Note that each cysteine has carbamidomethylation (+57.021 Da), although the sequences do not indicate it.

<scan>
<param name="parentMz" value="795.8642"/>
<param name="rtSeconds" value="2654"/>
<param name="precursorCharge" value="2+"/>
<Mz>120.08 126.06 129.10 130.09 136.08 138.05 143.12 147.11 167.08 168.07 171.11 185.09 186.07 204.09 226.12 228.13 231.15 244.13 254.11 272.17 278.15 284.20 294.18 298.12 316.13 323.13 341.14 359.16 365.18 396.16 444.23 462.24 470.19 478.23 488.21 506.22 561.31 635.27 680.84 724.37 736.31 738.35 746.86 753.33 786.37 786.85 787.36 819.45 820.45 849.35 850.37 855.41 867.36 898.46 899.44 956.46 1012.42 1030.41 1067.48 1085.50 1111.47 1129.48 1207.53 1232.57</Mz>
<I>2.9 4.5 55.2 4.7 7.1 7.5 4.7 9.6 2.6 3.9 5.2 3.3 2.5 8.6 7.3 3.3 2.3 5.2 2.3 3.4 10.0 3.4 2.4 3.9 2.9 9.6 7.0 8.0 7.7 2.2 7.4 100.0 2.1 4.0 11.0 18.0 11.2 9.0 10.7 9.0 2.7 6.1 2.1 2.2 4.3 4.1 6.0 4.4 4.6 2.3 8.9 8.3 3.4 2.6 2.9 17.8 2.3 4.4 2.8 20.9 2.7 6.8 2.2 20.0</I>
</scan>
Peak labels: 147.11 -> y(1); 278.15 -> y(2); 365.18 -> y(3); 462.24 -> y(4); 561.31 -> y(5); 724.37 -> y(6); 855.41 -> y(7); 956.46 -> y(8); 1085.50 -> y(9); 1232.57 -> y(10); 680.84 -> y(11)^2+; 738.35 -> y(12)^2+; 359.16 -> b(3); 506.22 -> b(4); 635.27 -> b(5); 736.31 -> b(6); 867.36 -> b(7); 1030.41 -> b(8); 1129.48 -> b(9); 129.10 -> y(1)-H2O; 130.09 -> y(1)-NH3; 444.23 -> y(4)-H2O; 1067.48 -> y(9)-H2O; 341.14 -> b(3)-H2O; 488.21 -> b(4)-H2O; 849.35 -> b(7)-H2O; 1111.47 -> b(9)-H2O; 478.23 -> a(4); 786.85 -> precursor-H2O^2+; 167.08 -> PS-H2O internal; 185.09 -> PS internal; 244.13 -> DK internal; 298.12 -> PSM-H2O internal; 316.13 -> PSM internal; 396.16 -> TMY internal; 120.08 -> immonium F; 136.08 -> immonium Y; 787.36 -> precursor-H2O^2+ 13C
Peptide call: DDKFETMYVPSMK (secure, 99%)
Modifications: none
Calculated mass: 1589.7106 Da
Matched intensity: 79%
Backbone bonds with an ion: 12 of 12
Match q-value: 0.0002
Measured neutral mass: 1589.714 Da
Stretches of unproven order: none

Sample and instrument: The biological source of the sample is Psylliodes chrysocephalus. Proteolysis: trypsin. Data were collected with HCD fragmentation on Q Exactive.